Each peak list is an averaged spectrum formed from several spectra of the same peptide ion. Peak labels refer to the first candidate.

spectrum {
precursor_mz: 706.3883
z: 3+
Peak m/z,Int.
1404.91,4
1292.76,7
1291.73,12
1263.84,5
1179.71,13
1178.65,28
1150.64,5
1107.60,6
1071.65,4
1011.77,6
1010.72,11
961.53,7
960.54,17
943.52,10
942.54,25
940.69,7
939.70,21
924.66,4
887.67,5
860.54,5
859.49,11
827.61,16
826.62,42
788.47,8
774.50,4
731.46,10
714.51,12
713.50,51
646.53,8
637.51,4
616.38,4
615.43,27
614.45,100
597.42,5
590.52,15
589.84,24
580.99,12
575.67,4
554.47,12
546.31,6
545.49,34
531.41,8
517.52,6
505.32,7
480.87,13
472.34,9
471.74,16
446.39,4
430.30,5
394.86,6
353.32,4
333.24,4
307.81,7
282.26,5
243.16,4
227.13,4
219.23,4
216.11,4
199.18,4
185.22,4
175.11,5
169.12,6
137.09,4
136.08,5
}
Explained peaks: 614.45 -> y(6); 713.50 -> y(7); 826.62 -> y(8); 545.49 -> b(11)-H2O++; 1178.65 -> b(12); 615.43 -> y(6) iso1; 942.54 -> b(10)-H2O; 589.84 -> b(12)++; 939.70 -> y(9); 960.54 -> b(10); 471.74 -> b(10)-H2O++; 827.61 -> y(8) iso1; 480.87 -> b(10)++; 1179.71 -> b(12) iso1; 714.51 -> y(7) iso1; 580.99 -> b(12)-H2O++; 1291.73 -> b(13); 554.47 -> b(11)++; 859.49 -> b(9); 1010.72 -> y(10); 731.46 -> b(7); 943.52 -> b(10)-H2O iso1; 788.47 -> b(8); 646.53 -> b(13)++; 505.32 -> b(5); 961.53 -> b(10) iso1; 307.81 -> y(6)++; 940.69 -> y(9) iso1; 1292.76 -> b(13) iso1; 517.52 -> y(5); 1107.60 -> b(11); 1011.77 -> y(10) iso1; 394.86 -> b(8)++; 860.54 -> b(9) iso1; 597.42 -> y(6)-NH3; 175.11 -> y(1); 136.08 -> b(3)++; 430.30 -> b(9)++; 333.24 -> y(3); 637.51 -> b(13)-H2O++; 1404.91 -> b(14); 446.39 -> y(4); 243.16 -> a(3)
Best candidate: RGGFSPEGATFALLVPALASR [near certain, 99%]
Modified residues: none; Share of listed intensity explained: 85%; Bonds covered: 15 of 20; Residues the ladder does not order: R1-G3, F4-S5, P6-E7, A19-S20

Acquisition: Sample source (organism): Zea mays. Method used for fragmentation: HCD. MS2 resolution: low (0.5 m/z tolerance).